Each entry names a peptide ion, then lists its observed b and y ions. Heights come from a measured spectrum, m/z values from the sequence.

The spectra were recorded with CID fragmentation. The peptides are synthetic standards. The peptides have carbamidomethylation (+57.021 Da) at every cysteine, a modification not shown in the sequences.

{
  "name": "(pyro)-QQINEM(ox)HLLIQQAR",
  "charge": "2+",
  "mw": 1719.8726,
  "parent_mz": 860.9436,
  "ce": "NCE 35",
  "peak_mz": [353.182, 374.215, 421.266, 440.685, 467.225, 489.796, 502.273, 553.769, 563.313, 596.267, 610.311, 615.357, 627.835, 684.856, 728.441, 738.369, 741.398, 743.303, 773.888, 805.428, 841.525, 880.362, 978.584, 993.446, 1106.530, 1125.620, 1219.614, 1254.662, 1347.673, 1368.705, 1475.731, 1546.768],
  "relInt": [30, 90, 10, 10, 70, 50, 719, 30, 100, 280, 20, 749, 40, 240, 999, 30, 170, 40, 20, 90, 490, 230, 430, 370, 410, 230, 370, 50, 80, 20, 100, 60],
  "annotation": ["b3+", "y3+", "y7++", "b7++", "b4+", "y8++", "y4+", "b9++", "y9++", "b5+", "b10++", "y5+", "y10++", "y11++", "y6+", "b12++", "y12++", "b6+", "b13++", "y13++", "y7+", "b7+", "y8+", "b8+", "b9+", "y9+", "b10+", "y10+", "b11+", "y11+", "b12+", "b13+"]
}

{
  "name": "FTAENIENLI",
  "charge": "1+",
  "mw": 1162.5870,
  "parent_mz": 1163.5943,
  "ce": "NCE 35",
  "peak_mz": [563.246, 676.330, 715.398, 805.373, 844.441, 915.478, 919.416, 1016.526, 1032.500],
  "relInt": [20, 60, 20, 40, 30, 20, 80, 50, 999],
  "annotation": ["b5+", "b6+", "y6+", "b7+", "y7+", "y8+", "b8+", "y9+", "b9+"]
}

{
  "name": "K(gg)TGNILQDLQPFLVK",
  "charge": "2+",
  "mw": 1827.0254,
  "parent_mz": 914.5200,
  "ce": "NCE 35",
  "peak_mz": [344.193, 359.265, 401.214, 435.246, 480.282, 492.759, 506.334, 515.257, 544.311, 549.301, 600.853, 603.386, 613.330, 628.341, 657.395, 661.857, 714.417, 731.445, 735.391, 741.425, 742.927, 791.933, 793.451, 841.467, 844.529, 869.484, 959.556, 984.511, 1087.615, 1097.595, 1200.699, 1225.654, 1313.783, 1322.706, 1427.826, 1469.775, 1484.847, 1582.859, 1585.895, 1681.927],
  "relInt": [70, 70, 50, 30, 30, 30, 30, 80, 30, 30, 50, 999, 30, 310, 40, 10, 270, 160, 30, 360, 80, 60, 230, 120, 370, 260, 400, 230, 430, 160, 689, 719, 190, 20, 70, 70, 290, 100, 50, 60],
  "annotation": ["b2+", "y3+", "b3+", "b7++", "y8++", "b8++", "y4+", "b4+", "y9++", "b9++", "y10++", "y5+", "b10++", "b5+", "y11++", "b11++", "y12++", "y6+", "b12++", "b6+", "y13++", "b13++", "y14++", "b14++", "y7+", "b7+", "y8+", "b8+", "y9+", "b9+", "y10+", "b10+", "y11+", "b11+", "y12+", "b12+", "y13+", "b13+", "y14+", "b14+"]
}

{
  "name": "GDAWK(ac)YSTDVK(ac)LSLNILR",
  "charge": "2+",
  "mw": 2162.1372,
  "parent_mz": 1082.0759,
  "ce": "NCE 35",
  "peak_mz": [401.287, 430.172, 515.330, 583.262, 600.278, 628.414, 715.446, 763.341, 828.530, 850.373, 867.493, 951.421, 960.533, 996.052, 998.636, 1066.448, 1097.704, 1165.516, 1212.731, 1313.779, 1335.622, 1400.811, 1448.706, 1535.738, 1563.874, 1648.822, 1733.980, 1762.865, 1875.949, 1989.033, 1991.096],
  "relInt": [50, 30, 280, 30, 150, 210, 999, 190, 559, 80, 70, 80, 110, 30, 619, 80, 200, 170, 210, 230, 200, 529, 330, 90, 440, 60, 50, 30, 50, 40, 10],
  "annotation": ["y3+", "b4+", "y4+", "b10++", "b5+", "y5+", "y6+", "b6+", "y7+", "b7+", "y14++", "b8+", "y15++", "y16++", "y8+", "b9+", "y9+", "b10+", "y10+", "y11+", "b11+", "y12+", "b12+", "b13+", "y13+", "b14+", "y14+", "b15+", "b16+", "b17+", "y16+"]
}

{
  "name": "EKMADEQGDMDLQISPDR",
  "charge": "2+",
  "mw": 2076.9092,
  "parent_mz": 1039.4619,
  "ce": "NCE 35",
  "peak_mz": [387.199, 389.185, 460.222, 474.231, 575.249, 587.315, 623.790, 682.279, 687.820, 704.292, 715.373, 746.308, 802.850, 809.854, 828.457, 832.351, 845.373, 894.893, 910.893, 943.484, 952.406, 974.941, 1004.399, 1074.525, 1135.439, 1189.552, 1246.573, 1250.466, 1363.550, 1374.632, 1491.609, 1503.674, 1604.693, 1618.701, 1689.738, 1691.725, 1820.779, 1903.805],
  "relInt": [379, 138, 69, 896, 310, 448, 69, 69, 103, 69, 448, 172, 34, 34, 999, 103, 69, 103, 103, 448, 103, 276, 620, 827, 69, 138, 586, 448, 207, 310, 138, 723, 413, 207, 172, 172, 69, 172],
  "annotation": ["y3+", "b3+", "b4+", "y4+", "b5+", "y5+", "y11++", "b12++", "y12++", "b6+", "y6+", "b13++", "b14++", "y14++", "y7+", "b7+", "y15++", "b16++", "y16++", "y8+", "b17++", "y17++", "b9+", "y9+", "b10+", "y10+", "y11+", "b11+", "b12+", "y12+", "b13+", "y13+", "b14+", "y14+", "y15+", "b15+", "y16+", "b17+"]
}

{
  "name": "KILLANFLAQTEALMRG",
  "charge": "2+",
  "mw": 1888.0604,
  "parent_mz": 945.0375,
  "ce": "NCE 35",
  "peak_mz": [355.270, 363.181, 453.229, 457.297, 468.354, 476.265, 488.748, 539.392, 547.302, 556.845, 607.369, 618.824, 653.434, 671.890, 675.845, 676.345, 707.409, 711.364, 763.951, 767.906, 777.392, 800.503, 824.448, 829.471, 880.990, 905.451, 907.521, 913.587, 976.488, 984.624, 1089.572, 1112.683, 1213.730, 1236.641, 1342.773, 1350.683, 1413.810, 1421.721, 1526.894, 1534.805, 1647.889, 1657.935, 1760.973],
  "relInt": [40, 70, 10, 10, 80, 100, 10, 120, 220, 20, 10, 30, 50, 20, 30, 140, 20, 30, 20, 20, 400, 230, 50, 40, 50, 430, 490, 330, 999, 170, 709, 140, 80, 460, 100, 629, 90, 549, 90, 240, 150, 50, 30],
  "annotation": ["b3+", "y3+", "y8++", "b8++", "b4+", "y4+", "y9++", "b5+", "y5+", "b10++", "b11++", "y11++", "b6+", "b12++", "y12++", "y6+", "b13++", "y13++", "b14++", "y14++", "y7+", "b7+", "y15++", "b15++", "y16++", "y8+", "b16++", "b8+", "y9+", "b9+", "y10+", "b10+", "b11+", "y11+", "b12+", "y12+", "b13+", "y13+", "b14+", "y14+", "y15+", "b15+", "y16+"]
}

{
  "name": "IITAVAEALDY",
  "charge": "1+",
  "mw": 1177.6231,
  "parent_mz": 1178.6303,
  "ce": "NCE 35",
  "peak_mz": [498.329, 569.366, 610.272, 681.309, 698.408, 769.445, 780.377, 851.415, 882.529, 952.462, 997.556],
  "relInt": [60, 80, 20, 60, 170, 909, 30, 10, 999, 40, 949],
  "annotation": ["b5+", "b6+", "y5+", "y6+", "b7+", "b8+", "y7+", "y8+", "b9+", "y9+", "b10+"]
}